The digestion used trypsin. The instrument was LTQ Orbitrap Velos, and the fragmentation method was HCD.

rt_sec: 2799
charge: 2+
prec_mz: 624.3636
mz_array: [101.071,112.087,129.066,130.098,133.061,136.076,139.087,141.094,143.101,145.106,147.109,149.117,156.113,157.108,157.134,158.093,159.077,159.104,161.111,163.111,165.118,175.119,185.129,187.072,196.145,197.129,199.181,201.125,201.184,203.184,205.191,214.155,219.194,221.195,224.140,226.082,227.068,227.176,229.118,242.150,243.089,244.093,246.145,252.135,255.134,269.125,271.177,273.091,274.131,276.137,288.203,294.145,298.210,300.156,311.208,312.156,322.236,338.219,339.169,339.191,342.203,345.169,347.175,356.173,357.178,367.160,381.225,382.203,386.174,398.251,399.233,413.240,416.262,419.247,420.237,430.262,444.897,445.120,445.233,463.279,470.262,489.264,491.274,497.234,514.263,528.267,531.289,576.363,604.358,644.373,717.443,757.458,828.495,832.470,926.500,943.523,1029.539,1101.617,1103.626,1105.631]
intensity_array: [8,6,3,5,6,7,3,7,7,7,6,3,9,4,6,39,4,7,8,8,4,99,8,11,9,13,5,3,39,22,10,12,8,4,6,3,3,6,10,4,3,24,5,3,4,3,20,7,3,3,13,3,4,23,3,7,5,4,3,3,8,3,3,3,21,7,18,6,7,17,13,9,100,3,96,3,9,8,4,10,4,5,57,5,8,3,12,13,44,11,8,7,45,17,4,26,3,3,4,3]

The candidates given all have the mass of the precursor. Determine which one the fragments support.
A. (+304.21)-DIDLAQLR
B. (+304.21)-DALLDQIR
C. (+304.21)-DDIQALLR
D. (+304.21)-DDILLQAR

Choose B, (+304.21)-DALLDQIR. Per candidate, the matched b and y ions number 6 for A, 12 for B, 4 for C and 3 for D.

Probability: 0.99
Peak assignments:
416.26: y3
175.12: y1
420.24: b1
491.27: b2
828.50: y7
604.36: b3
158.09: y1-17
244.09: int. DQ
357.18: int. LDQ
271.18: y2-17
832.47: b5
398.25: y3-18
288.20: y2
576.36: a3
399.23: y3-17
214.16: int. QI-28
531.29: y4
644.37: y5
229.12: int. LD
463.28: a2
413.24: int. ALLD
514.26: y4-17
101.07: imm Q
342.20: int. LLD
717.44: b4
185.13: int. AL
757.46: y6
112.09: imm R-17
157.13: int. AL-28
227.18: int. LL
199.18: int. LL-28
242.15: int. QI
157.11: y1-18
470.26: int. LLDQ
298.21: int. ALL
201.13: int. LD-28